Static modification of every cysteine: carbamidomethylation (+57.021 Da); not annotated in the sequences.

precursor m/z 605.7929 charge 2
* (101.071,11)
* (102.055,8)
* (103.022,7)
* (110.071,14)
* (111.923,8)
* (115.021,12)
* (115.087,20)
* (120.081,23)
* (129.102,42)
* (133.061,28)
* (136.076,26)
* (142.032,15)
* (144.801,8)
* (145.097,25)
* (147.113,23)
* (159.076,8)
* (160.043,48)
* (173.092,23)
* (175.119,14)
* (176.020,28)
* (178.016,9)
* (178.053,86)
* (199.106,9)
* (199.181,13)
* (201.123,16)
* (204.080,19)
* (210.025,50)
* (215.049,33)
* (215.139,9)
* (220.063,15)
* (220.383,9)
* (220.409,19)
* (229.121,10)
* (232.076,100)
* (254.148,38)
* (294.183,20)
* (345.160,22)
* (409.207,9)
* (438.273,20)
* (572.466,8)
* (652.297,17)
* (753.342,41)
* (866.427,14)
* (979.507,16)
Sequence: ACLITGGEDFK (confident, 99%)
PTMs: only the fixed ones
Chemical formula: C52H83N13O18S
Calculated mass: 1209.5700 Da
Share of listed intensity explained: 36%
Cleavages seen: 7 of 10
Annotated peaks:
* 232.076 = b2
* 129.102 = y1-H2O
* 753.342 = y7
* 147.113 = y1
* 120.081 = immonium F
* 345.160 = b3
* 294.183 = y2
* 204.080 = a2
* 652.297 = y6
* 979.507 = y9
* 866.427 = y8
* 409.207 = y3
* 102.055 = immonium E

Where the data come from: Cleaved with trypsin. The data come from Orbitrap Fusion. The peak lists were processed by MaxQuant, which moves fragments of known charge to their 1+ m/z.